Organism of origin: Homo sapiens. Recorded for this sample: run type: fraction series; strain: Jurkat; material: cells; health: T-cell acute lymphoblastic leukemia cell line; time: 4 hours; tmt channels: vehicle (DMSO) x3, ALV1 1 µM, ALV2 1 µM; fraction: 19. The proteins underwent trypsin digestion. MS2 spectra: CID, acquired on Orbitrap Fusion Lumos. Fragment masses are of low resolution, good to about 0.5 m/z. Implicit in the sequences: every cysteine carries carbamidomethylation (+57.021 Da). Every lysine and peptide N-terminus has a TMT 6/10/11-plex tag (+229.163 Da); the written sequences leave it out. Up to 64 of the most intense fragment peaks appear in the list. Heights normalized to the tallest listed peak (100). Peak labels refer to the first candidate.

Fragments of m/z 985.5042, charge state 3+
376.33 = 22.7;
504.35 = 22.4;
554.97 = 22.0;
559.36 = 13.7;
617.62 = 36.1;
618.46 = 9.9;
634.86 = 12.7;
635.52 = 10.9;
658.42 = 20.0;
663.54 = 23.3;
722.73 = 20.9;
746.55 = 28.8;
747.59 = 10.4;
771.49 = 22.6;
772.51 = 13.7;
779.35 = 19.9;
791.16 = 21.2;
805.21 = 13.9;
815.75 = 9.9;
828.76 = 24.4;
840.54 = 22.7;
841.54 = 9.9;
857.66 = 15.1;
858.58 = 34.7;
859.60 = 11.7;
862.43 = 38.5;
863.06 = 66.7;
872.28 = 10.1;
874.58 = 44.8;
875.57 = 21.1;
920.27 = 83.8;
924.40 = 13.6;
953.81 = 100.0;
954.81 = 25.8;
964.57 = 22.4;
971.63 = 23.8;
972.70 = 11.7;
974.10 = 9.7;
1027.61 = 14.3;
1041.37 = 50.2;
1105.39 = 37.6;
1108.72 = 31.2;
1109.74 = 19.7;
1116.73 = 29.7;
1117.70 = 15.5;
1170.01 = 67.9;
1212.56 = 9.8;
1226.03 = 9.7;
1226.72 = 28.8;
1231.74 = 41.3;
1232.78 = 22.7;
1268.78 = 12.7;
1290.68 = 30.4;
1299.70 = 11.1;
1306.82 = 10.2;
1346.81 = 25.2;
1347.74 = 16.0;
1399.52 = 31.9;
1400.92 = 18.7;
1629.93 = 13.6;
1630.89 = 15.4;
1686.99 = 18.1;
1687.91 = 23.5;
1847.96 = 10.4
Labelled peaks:
* 376.33 = y1
* 504.35 = y2
* 554.97 = b8^2
* 559.36 = b3
* 617.62 = y3
* 618.46 = y3 isotope
* 634.86 = b9^2
* 658.42 = b4
* 663.54 = b10^2
* 746.55 = y4
* 747.59 = y4 isotope
* 771.49 = b5
* 772.51 = b5 isotope
* 805.21 = b12^2
* 815.75 = y11^2
* 840.54 = b6-H2O
* 841.54 = b6-H2O isotope
* 857.66 = y5-NH3
* 858.58 = b6
* 859.60 = b6 isotope
* 862.43 = b13^2
* 874.58 = y5
* 875.57 = y5 isotope
* 920.27 = b14^2
* 924.40 = y13^2
* 971.63 = b7
* 972.70 = b7 isotope
* 1041.37 = b16^2
* 1105.39 = b17^2
* 1108.72 = b8
* 1109.74 = b8 isotope
* 1116.73 = y7
* 1117.70 = y7 isotope
* 1170.01 = b18^2
* 1226.03 = b19^2
* 1231.74 = y8
* 1232.78 = y8 isotope
* 1268.78 = b9
* 1346.81 = y9
* 1347.74 = y9 isotope
* 1629.93 = y11
* 1630.89 = y11 isotope
* 1686.99 = y12
* 1687.91 = y12 isotope
Top hit: AEEVLSLHCGPWDDEIQELQK
Confidence: 99%
Modifications: only the fixed ones | Chemical formula: C124[13C]8H206N30[15N]2O42S | Share of listed intensity explained: 68% | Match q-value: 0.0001 | Source protein: Protein-lysine N-methyltransferase SMYD4 (SMYD4, Q8IYR2) | Protein positions: 767-787 | Observed mass: 2953.491 Da | Order not shown by the fragments: A1-E3, P11-W12, E15-I16